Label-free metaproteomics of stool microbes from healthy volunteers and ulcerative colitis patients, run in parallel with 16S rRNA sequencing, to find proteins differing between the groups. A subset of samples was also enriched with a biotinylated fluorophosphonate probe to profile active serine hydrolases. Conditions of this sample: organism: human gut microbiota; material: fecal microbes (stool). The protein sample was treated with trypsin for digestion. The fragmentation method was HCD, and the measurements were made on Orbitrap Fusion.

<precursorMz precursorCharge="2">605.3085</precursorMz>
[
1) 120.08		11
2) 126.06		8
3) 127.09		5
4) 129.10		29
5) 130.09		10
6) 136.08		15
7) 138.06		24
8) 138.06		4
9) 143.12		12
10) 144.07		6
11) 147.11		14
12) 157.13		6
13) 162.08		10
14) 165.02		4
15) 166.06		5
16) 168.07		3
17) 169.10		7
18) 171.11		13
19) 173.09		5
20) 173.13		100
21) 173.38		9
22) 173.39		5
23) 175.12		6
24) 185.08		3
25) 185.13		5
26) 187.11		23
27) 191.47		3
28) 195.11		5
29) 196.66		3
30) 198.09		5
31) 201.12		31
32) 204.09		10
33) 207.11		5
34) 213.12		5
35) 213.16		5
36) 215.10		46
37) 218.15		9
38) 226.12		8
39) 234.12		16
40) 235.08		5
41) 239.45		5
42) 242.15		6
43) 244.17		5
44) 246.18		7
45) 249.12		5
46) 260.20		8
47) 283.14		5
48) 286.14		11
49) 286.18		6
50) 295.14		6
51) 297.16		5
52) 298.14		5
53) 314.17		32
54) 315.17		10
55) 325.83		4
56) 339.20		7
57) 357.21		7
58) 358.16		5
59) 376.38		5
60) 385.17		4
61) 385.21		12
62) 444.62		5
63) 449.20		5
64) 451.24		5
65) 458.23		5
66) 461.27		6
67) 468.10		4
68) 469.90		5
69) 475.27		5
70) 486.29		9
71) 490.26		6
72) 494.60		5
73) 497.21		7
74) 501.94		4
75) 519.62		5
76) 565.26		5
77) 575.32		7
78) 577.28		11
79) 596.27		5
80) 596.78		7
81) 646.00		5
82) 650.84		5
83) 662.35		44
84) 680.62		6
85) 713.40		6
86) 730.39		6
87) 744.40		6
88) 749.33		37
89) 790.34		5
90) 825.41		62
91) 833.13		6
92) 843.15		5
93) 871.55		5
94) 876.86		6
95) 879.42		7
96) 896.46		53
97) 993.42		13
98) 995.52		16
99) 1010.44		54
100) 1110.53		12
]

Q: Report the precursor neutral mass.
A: Evaluating 2 × (m/z − 1.00728) gives 1208.602 Da.

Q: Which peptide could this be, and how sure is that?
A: VDVAYSNTNVK
Posterior probability: 0.99
Runners-up: none in contention

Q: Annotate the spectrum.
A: 825.41 [y7], 215.10 [b2], 662.35 [y6], 314.17 [b3], 129.10 [y1-H2O], 187.11 [a2], 995.52 [y9], 136.08 [imm. Y], 147.11 [y1], 1110.53 [y10], 385.21 [b4], 286.14 [int(DVA)], 130.09 [y1-NH3], 315.17 [int(TNV)], 246.18 [y2], 879.42 [y8-NH3], 357.21 [a4], 575.32 [y5], 461.27 [y4], 286.18 [a3], 449.20 [int(DVAY)], 297.16 [int(TNV-H2O)]

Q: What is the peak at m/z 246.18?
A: m/z 246.18 is labelled y2, which refers to the last 2 residues (VK), charge 1+.

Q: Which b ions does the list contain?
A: b2, b3 and b4.

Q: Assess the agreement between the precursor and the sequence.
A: A theoretical m/z of 605.3091 puts the error at -1.0 ppm.